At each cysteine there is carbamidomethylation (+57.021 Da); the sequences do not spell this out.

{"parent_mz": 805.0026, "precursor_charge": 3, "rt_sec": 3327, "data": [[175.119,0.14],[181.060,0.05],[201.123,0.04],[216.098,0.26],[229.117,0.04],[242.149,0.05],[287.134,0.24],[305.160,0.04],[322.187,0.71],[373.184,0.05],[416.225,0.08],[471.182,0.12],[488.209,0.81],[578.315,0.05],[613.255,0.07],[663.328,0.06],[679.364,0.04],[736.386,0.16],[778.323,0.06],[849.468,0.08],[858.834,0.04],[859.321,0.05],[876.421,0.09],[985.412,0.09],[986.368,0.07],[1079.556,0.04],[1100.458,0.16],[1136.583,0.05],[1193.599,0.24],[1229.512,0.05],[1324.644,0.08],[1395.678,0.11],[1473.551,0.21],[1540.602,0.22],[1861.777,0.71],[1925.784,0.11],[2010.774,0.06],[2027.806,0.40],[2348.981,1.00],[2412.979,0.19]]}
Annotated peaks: 175.119 -> y1 +R, 322.187 -> y2 +F, 1925.784 -> y15, 373.184 -> b3 +RSE, 488.209 -> b4 +D, 1100.458 -> b9, 1229.512 -> b10 +E, 858.834 -> b14 2+, 305.160 -> y2-NH3, 876.421 -> y7-CH4SO, 1861.777 -> y15-CH4SO, 471.182 -> b4-NH3, 2027.806 -> b17-CH4SO, 2412.979 -> prec, 613.255 -> PERDD internal
Rank 1: RSEDPERDDEEDENM[Oxidation]IDFR
How sure: good
Theoretical neutral mass: 2411.9772 Da
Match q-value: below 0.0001
Measured neutral mass: 2411.986 Da
Residues whose order the peaks leave open: R1-E3, P5-D9, E11-N14, M15-D17
Probable second peptide in the scan: SQAMGGTELGTSSGLSK/2 at m/z 805.89, with 216.098 -> b2, 287.134 -> b3, 578.315 -> y6, 679.364 -> y7, 736.386 -> y8, 849.468 -> y9, 1079.556 -> y11, 1136.583 -> y12, 1193.599 -> y13, 1324.644 -> y14, 1395.678 -> y15

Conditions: Source species: Schistosoma mansoni. The sample: material: male posterior third (back end); time: adult, 45 days after mouse infection; sex: male. Proteins were proteolysed with trypsin.